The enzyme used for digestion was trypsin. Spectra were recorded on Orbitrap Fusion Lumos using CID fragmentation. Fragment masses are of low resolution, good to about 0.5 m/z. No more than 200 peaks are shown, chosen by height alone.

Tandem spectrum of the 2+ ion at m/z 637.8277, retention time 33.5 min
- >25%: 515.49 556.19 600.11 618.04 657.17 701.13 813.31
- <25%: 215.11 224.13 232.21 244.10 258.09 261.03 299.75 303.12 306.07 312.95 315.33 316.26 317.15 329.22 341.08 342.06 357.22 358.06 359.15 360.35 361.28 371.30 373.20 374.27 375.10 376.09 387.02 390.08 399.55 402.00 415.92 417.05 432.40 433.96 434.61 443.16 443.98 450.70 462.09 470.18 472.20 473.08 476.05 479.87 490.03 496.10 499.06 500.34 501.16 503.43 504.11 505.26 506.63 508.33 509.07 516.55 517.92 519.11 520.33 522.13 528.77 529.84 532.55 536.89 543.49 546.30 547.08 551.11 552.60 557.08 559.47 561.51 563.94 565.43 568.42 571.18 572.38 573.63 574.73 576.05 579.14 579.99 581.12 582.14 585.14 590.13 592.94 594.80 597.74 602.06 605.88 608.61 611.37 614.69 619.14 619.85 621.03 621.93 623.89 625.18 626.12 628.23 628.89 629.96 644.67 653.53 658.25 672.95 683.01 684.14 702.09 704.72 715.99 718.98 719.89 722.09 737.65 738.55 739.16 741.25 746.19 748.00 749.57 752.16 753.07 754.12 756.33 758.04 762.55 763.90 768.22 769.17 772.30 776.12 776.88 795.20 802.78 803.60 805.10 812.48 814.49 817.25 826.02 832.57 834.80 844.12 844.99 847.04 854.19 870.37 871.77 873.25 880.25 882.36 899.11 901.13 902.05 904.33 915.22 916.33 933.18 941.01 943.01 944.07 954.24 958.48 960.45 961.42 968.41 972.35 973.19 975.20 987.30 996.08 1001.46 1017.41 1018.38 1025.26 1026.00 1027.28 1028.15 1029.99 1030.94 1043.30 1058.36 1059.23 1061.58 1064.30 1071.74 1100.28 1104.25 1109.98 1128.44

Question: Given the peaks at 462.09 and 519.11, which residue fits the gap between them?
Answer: For a gap of 57.02, the match is glycine (G), with residue mass 57.02.

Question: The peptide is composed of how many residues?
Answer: The peptide has 14 residues.

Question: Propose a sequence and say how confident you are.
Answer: AGEGFGVTGPVAGR
Est. probability: 0.99

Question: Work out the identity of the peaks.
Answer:
ion	m/z
b3	258.09
y3	303.12
b5-18	443.98
b5	462.09
y5	499.06
b6-18	501.16
b6	519.11
y6	556.19
y6 isotope	557.08
y12^2	573.63
a7	590.13
b7-18	600.11
b7	618.04
b7 isotope	619.14
parent-18^2	628.89
y7	657.17
y7 isotope	658.25
b8-18	701.13
b8-18 isotope	702.09
b8	718.98
b8 isotope	719.89
y8	756.33
y9	813.31
y9 isotope	814.49
b10	873.25
y10	960.45
y10 isotope	961.42
b11	972.35
b11 isotope	973.19
y11	1017.41
y11 isotope	1018.38
b12	1043.30

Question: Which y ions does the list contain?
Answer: y3, y5, y6, y7, y8, y9, y10, y11 and y12.

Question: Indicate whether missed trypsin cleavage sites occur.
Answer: The peptide contains none.

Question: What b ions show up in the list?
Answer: b3, b5, b6, b7, b8, b10, b11 and b12.